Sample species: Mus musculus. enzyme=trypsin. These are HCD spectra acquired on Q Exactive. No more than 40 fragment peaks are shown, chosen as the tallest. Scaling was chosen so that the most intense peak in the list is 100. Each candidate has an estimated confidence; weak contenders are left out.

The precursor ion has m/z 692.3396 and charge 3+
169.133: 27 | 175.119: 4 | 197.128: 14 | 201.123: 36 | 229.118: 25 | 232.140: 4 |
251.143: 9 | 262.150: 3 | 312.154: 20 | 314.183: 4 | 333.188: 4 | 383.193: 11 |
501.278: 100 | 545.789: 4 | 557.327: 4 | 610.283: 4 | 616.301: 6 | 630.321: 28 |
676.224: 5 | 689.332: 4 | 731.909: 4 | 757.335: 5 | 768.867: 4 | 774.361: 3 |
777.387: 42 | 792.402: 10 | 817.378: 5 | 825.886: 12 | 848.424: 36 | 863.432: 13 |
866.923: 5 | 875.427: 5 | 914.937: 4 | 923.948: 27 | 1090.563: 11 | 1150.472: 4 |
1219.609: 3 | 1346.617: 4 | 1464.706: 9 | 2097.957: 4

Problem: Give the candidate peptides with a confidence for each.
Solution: VEPVDASGTEK[+114.0429]AFEPATGR 99%

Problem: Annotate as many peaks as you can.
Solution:
m/z 175.119: y1
m/z 232.140: y2
m/z 333.188: y3
m/z 501.278: y5
m/z 251.143: y5^2+
m/z 630.321: y6
m/z 777.387: y7
m/z 848.424: y8
m/z 1090.563: y9
m/z 545.789: y9^2+
m/z 1219.609: y10
m/z 689.332: y12^2+
m/z 1464.706: y13
m/z 825.886: y15^2+
m/z 875.427: y16^2+
m/z 923.948: y17^2+
m/z 616.301: y17^3+
m/z 229.118: b2
m/z 817.378: y15-NH3^2+
m/z 914.937: y17-H2O^2+
m/z 201.123: a2
m/z 169.133: int PV-CO
m/z 197.128: int PV
m/z 312.154: int PVD
m/z 314.183: int K[+114.0429]A
m/z 383.193: int PVDA